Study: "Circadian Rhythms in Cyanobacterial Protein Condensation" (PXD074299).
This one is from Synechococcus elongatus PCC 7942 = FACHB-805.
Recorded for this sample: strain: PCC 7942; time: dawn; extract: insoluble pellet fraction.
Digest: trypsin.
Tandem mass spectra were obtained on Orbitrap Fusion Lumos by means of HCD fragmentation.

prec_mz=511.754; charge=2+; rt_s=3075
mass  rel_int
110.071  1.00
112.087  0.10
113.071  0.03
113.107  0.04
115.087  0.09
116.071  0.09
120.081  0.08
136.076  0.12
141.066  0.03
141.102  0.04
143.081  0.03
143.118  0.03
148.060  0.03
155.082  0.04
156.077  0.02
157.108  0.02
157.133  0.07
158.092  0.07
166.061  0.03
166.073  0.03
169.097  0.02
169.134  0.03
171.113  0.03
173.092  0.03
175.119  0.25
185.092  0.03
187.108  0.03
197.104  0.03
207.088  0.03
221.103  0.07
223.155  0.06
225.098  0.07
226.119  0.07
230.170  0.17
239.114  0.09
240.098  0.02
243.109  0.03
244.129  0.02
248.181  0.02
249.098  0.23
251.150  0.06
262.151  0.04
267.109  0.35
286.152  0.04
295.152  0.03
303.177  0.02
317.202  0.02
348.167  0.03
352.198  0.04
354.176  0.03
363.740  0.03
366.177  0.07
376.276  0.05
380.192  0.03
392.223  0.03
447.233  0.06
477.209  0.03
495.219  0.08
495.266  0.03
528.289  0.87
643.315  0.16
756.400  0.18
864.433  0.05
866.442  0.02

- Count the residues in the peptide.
  Number of residues: 8.

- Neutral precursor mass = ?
  With 1.00728 as the proton mass, (m/z − 1.00728) × 2 = 1021.493 Da.

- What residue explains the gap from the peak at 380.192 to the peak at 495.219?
  The distance between the peaks is 115.027, which fits the residue mass of aspartate (D), 115.027.

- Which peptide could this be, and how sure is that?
  (ac)-SHLDPQQR
Confidence in the match: very high

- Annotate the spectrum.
  immonium H (110.071); immonium R-NH3 (112.087); y1-H2O (157.108); y1-NH3 (158.092); y1 (175.119); HL-CO internal (223.155); PQ internal (226.119); a2 (239.114); b2-H2O (249.098); HL internal (251.150); b2 (267.109); y2-NH3 (286.152); y2 (303.177); a3 (352.198); PQQ internal (354.176); HLD internal (366.177); b3 (380.192); y7(2+) (447.233); b4-H2O (477.209); b4 (495.219); y4 (528.289); y5 (643.315); y6 (756.400)